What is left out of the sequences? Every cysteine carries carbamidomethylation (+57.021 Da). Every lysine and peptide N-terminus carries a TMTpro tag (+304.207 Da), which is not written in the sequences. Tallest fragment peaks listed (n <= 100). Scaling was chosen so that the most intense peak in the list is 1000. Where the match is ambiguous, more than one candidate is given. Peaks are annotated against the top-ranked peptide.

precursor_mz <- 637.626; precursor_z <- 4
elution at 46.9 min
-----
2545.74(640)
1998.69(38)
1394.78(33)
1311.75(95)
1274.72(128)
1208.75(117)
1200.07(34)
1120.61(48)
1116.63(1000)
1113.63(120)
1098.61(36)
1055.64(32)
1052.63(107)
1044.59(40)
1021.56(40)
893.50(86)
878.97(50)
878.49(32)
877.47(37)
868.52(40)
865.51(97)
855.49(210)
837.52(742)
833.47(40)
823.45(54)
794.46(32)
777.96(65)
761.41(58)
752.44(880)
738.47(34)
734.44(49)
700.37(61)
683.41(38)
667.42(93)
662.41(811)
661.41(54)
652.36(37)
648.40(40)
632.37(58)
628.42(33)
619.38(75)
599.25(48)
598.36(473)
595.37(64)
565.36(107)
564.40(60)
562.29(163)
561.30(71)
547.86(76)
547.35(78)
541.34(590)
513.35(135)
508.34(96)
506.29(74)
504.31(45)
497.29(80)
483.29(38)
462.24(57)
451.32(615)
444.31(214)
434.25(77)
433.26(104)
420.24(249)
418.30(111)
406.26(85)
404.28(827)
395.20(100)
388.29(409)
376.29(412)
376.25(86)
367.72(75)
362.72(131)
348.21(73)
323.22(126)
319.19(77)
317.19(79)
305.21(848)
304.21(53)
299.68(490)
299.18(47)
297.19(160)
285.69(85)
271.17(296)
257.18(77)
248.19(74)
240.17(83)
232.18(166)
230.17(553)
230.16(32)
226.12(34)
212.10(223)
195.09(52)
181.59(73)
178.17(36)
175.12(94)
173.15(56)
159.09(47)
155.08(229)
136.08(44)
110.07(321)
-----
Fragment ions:
* 451.32 = y1 +K
* 565.36 = y2 +N
* 662.41 = y3 +P
* 547.86 = y4^2+ +K
* 1208.75 = y5 +N
* 734.44 = y8^2+ +GTT
* 777.96 = y9^2+ +S
* 404.28 = b1 +V
* 541.34 = b2 +H
* 271.17 = b2^2+
* 598.36 = b3 +G
* 299.68 = b3^2+
* 348.21 = b4^2+ +P
* 752.44 = b5 +G
* 865.51 = b6 +I
* 433.26 = b6^2+
* 497.29 = b7^2+ +Q
* 547.35 = y2-H2O
* 833.47 = y10-NH3^2+
* 367.72 = b5-H2O^2+
* 1120.61 = b9-NH3
* 376.29 = a1
* 513.35 = a2
* 837.52 = a6
* 155.08 = internal GP
* 195.09 = internal HG
* 212.10 = internal PN
* 648.40 = internal TNK
* 110.07 = immonium H
* 305.21 = whole tag
First choice: VHGPGIQSGTTNKPNK 99%
Molecular formula: C93[13C]21H190N26[15N]6O32 | Theoretical neutral mass: 2546.4751 Da | Explained intensity: 54% | Cleavages seen: 13 of 15 | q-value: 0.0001 | Taxon: Mus musculus | Neutral mass: 2546.475 Da | Order not shown by the fragments: G9-T11

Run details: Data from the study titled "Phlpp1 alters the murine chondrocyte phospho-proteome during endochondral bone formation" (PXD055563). The material is from Mus musculus. Sample conditions: material: chondrocytes; extract: total protein (unenriched); fraction: 04. The proteins underwent trypsin digestion. The measurements were made on Orbitrap Fusion Lumos.